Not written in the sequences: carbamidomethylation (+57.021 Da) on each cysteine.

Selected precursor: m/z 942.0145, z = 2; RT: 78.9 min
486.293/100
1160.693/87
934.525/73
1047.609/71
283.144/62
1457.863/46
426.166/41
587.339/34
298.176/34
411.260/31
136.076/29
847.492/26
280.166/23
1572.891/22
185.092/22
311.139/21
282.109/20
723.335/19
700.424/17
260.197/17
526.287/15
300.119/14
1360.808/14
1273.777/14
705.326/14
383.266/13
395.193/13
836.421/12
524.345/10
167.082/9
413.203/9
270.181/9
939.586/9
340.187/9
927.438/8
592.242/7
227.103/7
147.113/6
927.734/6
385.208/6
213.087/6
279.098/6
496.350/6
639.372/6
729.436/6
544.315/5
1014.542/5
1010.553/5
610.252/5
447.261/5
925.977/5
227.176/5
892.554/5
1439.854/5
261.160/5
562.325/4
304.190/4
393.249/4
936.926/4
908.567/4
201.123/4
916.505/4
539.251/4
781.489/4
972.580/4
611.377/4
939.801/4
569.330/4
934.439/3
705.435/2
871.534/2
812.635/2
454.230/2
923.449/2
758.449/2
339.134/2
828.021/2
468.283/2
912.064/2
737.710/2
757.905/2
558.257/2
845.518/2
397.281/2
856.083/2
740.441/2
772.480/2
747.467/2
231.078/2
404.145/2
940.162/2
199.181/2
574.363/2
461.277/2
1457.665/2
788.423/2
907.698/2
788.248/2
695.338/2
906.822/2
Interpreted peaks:
- y1 +K, 147.113
- y2 +L, 260.197
- y4 +PE, 486.293
- y5 +T, 587.339
- y6 +L, 700.424
- y7 +F, 847.492
- y8 +S, 934.525
- y9 +I, 1047.609
- y10 +I, 1160.693
- y11 +I, 1273.777
- y12 +S, 1360.808
- y13 +P, 1457.863
- y13++, 729.436
- y14 +D, 1572.891
- b2 +FY, 311.139
- b3 +D, 426.166
- b5 +PS, 610.252
- b6 +I, 723.335
- b7 +I, 836.421
- y4-H2O, 468.283
- y5-H2O, 569.330
- y13-H2O, 1439.854
- b5-H2O, 592.242
- b6-H2O, 705.326
- a2, 283.144
- a6, 695.338
- int. PS-H2O, 167.082
- int. PS, 185.092
- int. II-CO, 199.181
- int. SI, 201.123
- int. DP, 213.087
- int. PE, 227.103
- int. II, 227.176
- int. FL, 261.160
- int. YD, 279.098
- int. PSI-H2O, 280.166
- int. DPS-H2O, 282.109
- int. PSI, 298.176
- int. DPS, 300.119
- int. PEL, 340.187
- int. PSII, 411.260
- int. DPSI, 413.203
- int. IISF, 461.277
- int. PSIII, 524.345
- int. PSIIIS, 611.377
- Y immonium, 136.076
Ranked matches: {"FYDPSIIISFLTPELK": 0.99}
Mods: none | Formula: C92H139N17O25 | Calculated monoisotopic mass: 1882.0128 Da | Precursor mass error: +0.9 ppm | Share of listed intensity explained: 81% | Bond coverage: 13 of 15 | Organism: Synechocystis sp. | Measured neutral mass: 1882.014 Da | Stretches of unproven order: F1-Y2, P13-E14

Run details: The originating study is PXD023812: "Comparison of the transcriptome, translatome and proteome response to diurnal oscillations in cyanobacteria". Taxonomy: Synechocystis sp. PCC 6803 substr. GT-I. The study asks why oscillating transcription under day-night cycles does not translate into oscillating protein levels in cyanobacteria. Synechocystis sp. PCC 6803 was grown in a turbidostat photobioreactor under an artificial sinusoidal day-night light regime and sampled at five diurnal time points in duplicate. The runs are the shotgun proteomics layer of a transcriptome, translatome and proteome comparison. Proteins were cut into peptides with trypsin. Setup: Q Exactive HF, HCD.